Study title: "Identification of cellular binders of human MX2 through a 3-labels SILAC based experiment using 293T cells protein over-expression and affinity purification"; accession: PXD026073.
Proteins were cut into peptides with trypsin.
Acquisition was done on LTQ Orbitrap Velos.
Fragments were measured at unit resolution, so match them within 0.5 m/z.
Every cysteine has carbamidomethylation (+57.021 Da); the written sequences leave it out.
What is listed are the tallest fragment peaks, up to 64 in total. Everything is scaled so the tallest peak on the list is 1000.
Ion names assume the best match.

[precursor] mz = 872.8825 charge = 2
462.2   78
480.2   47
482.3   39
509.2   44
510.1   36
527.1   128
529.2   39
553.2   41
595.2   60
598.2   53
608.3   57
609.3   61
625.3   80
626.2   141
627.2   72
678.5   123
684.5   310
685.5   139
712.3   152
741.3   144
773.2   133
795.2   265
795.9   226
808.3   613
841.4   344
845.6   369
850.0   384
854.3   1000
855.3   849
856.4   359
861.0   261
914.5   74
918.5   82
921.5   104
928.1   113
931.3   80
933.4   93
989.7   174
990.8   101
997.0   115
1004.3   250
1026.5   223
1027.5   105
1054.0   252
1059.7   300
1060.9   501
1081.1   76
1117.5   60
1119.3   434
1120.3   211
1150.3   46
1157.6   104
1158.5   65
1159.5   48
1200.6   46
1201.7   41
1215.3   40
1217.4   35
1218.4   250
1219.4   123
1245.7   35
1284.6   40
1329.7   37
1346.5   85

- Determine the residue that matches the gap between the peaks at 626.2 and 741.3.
  Subtraction gives 115.1, which matches the residue mass of aspartate (D) (115.0).

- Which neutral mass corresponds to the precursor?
  Taking the proton mass 1.00728 off the m/z and then multiplying by 2 gives 1743.750 Da.

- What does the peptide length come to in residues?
  Its length is 13 residues.

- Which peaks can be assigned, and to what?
  462.2 -> y3; 625.3 -> y4; 712.3 -> y5; 841.4 -> y6; 1004.3 -> y7; 1119.3 -> y8; 1218.4 -> y9; 1346.5 -> y10; 527.1 -> b4; 626.2 -> b5; 741.3 -> b6; 1200.6 -> y9-H2O; 509.2 -> b4-H2O; 609.3 -> b5-NH3; 598.2 -> a5; 627.2 -> b5 isotope; 1201.7 -> y9-H2O isotope; 1219.4 -> y9 isotope

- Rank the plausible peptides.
  PDWQVDYESYTWR (prob. 0.99)

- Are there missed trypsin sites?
  Count: 0.